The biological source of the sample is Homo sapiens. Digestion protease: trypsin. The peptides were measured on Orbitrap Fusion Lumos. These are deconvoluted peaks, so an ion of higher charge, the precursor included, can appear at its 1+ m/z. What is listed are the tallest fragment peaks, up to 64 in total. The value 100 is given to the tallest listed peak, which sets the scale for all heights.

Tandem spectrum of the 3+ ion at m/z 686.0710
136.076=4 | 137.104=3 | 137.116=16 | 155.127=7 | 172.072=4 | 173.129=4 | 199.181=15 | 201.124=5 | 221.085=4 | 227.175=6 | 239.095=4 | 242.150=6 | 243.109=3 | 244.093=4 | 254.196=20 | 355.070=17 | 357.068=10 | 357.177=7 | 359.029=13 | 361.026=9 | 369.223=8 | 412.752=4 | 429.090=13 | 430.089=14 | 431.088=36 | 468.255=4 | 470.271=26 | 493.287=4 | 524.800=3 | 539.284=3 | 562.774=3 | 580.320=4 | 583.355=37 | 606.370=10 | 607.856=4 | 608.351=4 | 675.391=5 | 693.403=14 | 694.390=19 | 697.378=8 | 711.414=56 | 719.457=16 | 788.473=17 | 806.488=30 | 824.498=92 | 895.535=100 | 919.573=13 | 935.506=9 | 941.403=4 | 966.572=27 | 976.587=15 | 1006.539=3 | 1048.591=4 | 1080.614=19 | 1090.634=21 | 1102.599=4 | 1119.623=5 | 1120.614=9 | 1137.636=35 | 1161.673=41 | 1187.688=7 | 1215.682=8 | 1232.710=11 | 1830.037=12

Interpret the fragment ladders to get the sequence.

The precursor appears at m/z 686.0710 with charge 3+; its neutral mass is 2055.191 Da.

Start at 19.018 (water plus a proton) and follow the y series from the C-terminus:
y1 155.127: +136.109 = K(+8.01)
y2 254.196: +99.069 = V
y3 369.223: +115.027 = D
y4 470.271: +101.048 = T
y5 583.355: +113.084 = L/I
y6 711.414: +128.059 = Q
y7 824.498: +113.084 = L/I
y8 895.535: +71.037 = A
y9 966.572: +71.037 = A
y10 1080.614: +114.042 = N
y11 1137.636: +57.022 = G
y ion 1830.037: +692.401 = residues left unassigned
Remainder from the last y ion to MH+: 226.16 = tentatively L/I + L/I

Take a proton (1.007) as the start and read the b series from the N-terminus:
b2 227.175: +226.168 = tentatively L/I + L/I
b ion 606.370: +379.195 = residues left unassigned
b ion 719.457: +113.087 = L/I
b ion 806.488: +87.031 = S
b ion 919.573: +113.085 = L/I
b ion 976.587: +57.014 = G
b ion 1090.634: +114.047 = N
b ion 1161.673: +71.039 = A
b ion 1232.710: +71.037 = A

The steps fix (226.168 Da)(379.195 Da)LSLGNAALQLTDVK[+8.0142], where a mass stands for residues that they leave open. Mass does not tell L from I, so L stands for either.

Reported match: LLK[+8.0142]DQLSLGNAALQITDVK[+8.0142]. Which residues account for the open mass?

LL accounts for the 226.168 gap (calc. 226.168).
K[+8.0142]DQ accounts for the 379.195 gap (calc. 379.195).
Its calculated mass is 2055.191 Da, and the precursor gives 2055.191.

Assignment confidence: 0.99
Peaks accounted for:
895.535 y8
824.498 y7
711.414 y6
1161.673 b11
583.355 y5
1137.636 y11
806.488 b7
966.572 y9
470.271 y4
1090.634 b10
254.196 y2
1080.614 y10
694.390 y6-17
788.473 b7-18
719.457 b6
137.116 y1-18
976.587 b9
199.181 a2
693.403 y6-18
919.573 b8
1830.037 y17
1232.710 b12
606.370 b5
1120.614 y11-17
1215.682 b12-17
369.223 y3
155.127 y1
357.177 internal-DQL
242.150 internal-QL
227.175 b2
1119.623 y11-18
201.124 internal-LS
173.129 internal-LS-28
244.093 internal-DQ
493.287 internal-LK[+8.0142]DQ
412.752 y7^2+
172.072 internal-GN
608.351 b12-17^2+
607.856 b12-18^2+
243.109 internal-GNA